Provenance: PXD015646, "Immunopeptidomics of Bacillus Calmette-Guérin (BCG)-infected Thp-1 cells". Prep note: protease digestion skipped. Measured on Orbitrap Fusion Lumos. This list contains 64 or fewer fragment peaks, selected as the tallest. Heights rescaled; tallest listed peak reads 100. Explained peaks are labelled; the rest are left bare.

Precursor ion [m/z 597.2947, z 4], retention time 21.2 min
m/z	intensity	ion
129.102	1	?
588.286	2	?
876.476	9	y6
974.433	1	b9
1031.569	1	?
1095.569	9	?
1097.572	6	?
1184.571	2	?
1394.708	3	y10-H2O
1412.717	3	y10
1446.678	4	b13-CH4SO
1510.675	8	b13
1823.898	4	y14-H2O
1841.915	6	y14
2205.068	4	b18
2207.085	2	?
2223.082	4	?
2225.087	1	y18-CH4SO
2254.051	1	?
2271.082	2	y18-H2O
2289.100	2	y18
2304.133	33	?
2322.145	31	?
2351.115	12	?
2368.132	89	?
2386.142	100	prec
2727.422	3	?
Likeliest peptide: PGKM[Oxidation]DSRGEHRQDRRERPY
Match confidence: 0.90
Modifications: oxidation on M4 | Chemical formula: C96H156N38O32S | Calculated mass: 2385.1469 Da | Precursor error: +1.2 ppm | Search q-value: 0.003 | Neutral mass: 2385.150 Da | Order not shown by the fragments: G2-D5, S6-E9, H10-D13, R14-P18